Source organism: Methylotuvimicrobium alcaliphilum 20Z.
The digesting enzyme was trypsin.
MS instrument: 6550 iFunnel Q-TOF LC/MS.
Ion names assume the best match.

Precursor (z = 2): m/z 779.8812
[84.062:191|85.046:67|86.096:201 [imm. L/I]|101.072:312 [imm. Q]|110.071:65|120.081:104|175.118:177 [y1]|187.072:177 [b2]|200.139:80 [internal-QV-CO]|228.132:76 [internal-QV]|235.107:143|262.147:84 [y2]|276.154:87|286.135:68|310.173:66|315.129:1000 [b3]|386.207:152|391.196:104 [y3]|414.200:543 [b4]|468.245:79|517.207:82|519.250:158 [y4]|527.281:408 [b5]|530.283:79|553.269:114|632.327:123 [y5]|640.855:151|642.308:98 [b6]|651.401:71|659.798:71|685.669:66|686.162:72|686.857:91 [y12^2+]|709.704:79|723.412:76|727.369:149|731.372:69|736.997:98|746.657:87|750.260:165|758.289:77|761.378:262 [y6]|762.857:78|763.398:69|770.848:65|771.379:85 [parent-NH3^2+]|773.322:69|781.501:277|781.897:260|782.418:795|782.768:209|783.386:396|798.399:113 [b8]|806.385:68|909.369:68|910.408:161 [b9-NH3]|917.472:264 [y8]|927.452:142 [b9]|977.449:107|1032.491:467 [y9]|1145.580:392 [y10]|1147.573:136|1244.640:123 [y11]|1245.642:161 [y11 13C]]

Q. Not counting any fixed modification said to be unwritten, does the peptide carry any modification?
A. No modifications to list.

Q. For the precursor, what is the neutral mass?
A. M = (m/z − 1.00728) × 2 = 1557.748 Da.

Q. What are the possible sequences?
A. DAQVIDGVEIQESR - 0.90

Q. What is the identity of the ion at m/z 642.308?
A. The signal at m/z 642.308 is annotated b6: the first 6 residues (DAQVID), charge 1+.

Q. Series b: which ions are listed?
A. b2, b3, b4, b5, b6, b8 and b9.